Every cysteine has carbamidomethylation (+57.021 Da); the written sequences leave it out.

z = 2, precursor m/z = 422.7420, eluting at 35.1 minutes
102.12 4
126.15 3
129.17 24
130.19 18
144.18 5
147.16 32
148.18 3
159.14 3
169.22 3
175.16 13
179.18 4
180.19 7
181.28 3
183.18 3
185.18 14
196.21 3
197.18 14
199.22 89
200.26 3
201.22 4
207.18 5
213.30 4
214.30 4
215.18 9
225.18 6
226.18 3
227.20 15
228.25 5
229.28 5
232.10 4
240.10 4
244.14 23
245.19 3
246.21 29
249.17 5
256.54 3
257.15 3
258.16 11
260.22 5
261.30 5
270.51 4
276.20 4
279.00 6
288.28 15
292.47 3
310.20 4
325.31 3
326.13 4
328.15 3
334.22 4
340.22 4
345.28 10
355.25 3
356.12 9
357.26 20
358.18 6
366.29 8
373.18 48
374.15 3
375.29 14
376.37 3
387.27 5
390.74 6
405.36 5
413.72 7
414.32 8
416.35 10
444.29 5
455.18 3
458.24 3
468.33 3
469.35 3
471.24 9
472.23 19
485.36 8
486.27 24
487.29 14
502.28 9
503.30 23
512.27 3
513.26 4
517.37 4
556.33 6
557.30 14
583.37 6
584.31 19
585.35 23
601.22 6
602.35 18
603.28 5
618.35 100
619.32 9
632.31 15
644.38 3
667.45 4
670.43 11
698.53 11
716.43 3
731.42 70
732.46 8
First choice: IIDQEVK - probable; alternatively ENEVLIK - outside chance
More than one peptide fits the precursor and some of the fragments.
Precursor mass error: -0.9 ppm; Intensity explained: 45%; Observed mass: 843.469 Da
Peaks accounted for for the leading candidate: 618.35 -> y5, 199.22 -> a2, 731.42 -> y6, 147.16 -> y1, 246.21 -> y2, 129.17 -> y1-H2O, 486.27 -> y4-NH3, 503.30 -> y4, 357.26 -> y3-H2O or y6-H2O^2+, 227.20 -> b2, 375.29 -> y3, 698.53 -> b6, 670.43 -> a6, 619.32 -> y5 M+1, 366.29 -> y6^2+, 732.46 -> y6 M+1, 376.37 -> y3 M+1

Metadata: This sample is of Salmonella phage SPN3US origin. Cleaved with trypsin. The spectra were recorded on Orbitrap Fusion Lumos. Fragments were measured at unit resolution, so match them within 0.5 m/z.